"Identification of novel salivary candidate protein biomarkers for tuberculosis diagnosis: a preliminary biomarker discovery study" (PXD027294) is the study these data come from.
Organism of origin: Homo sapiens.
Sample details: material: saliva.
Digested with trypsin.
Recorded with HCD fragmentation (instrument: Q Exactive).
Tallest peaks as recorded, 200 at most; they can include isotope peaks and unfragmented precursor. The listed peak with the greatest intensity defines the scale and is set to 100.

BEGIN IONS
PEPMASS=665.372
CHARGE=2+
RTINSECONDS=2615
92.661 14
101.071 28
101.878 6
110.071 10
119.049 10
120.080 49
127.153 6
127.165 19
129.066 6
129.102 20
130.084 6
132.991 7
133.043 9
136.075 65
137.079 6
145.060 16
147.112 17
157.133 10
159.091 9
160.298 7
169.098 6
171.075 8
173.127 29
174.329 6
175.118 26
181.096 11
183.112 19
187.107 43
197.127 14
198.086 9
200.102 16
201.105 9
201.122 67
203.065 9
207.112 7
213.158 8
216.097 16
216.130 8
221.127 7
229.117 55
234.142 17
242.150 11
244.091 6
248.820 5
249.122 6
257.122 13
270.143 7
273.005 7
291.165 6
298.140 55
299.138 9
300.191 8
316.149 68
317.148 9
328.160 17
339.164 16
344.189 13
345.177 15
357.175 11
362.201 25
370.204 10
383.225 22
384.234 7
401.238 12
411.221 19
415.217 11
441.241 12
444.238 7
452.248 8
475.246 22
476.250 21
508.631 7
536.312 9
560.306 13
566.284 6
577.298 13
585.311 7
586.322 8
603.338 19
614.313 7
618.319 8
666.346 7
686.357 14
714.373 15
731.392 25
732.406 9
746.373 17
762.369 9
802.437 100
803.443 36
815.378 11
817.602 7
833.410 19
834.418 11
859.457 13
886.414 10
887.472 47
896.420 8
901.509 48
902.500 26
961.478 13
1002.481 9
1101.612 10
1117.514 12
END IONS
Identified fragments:
immonium Q: 101.071
y1-H2O: 129.102
y1-NH3: 130.084
y1: 147.112
a2: 201.122
y2-H2O: 216.130
b2: 229.117
y2: 234.142
b3-H2O: 298.140
internal SLV: 300.191
b3: 316.149
internal AQQ: 328.160
y3-H2O: 344.189
y3-NH3: 345.177
y3: 362.201
internal QQL: 370.204
b4-H2O: 411.221
internal DSLV: 415.217
internal AQQL: 441.241
y5-NH3: 586.322
y5: 603.338
y6-NH3: 714.373
y6: 731.392
y7: 802.437
y7 M+1: 803.443
y8: 901.509
y10: 1101.612
Candidate sequences:
1) LDSLVAQQLQSK - 99%
Intensity explained: 42%; Bond coverage: 9 of 11; Stretches of unproven order: L1-D2, Q8-L9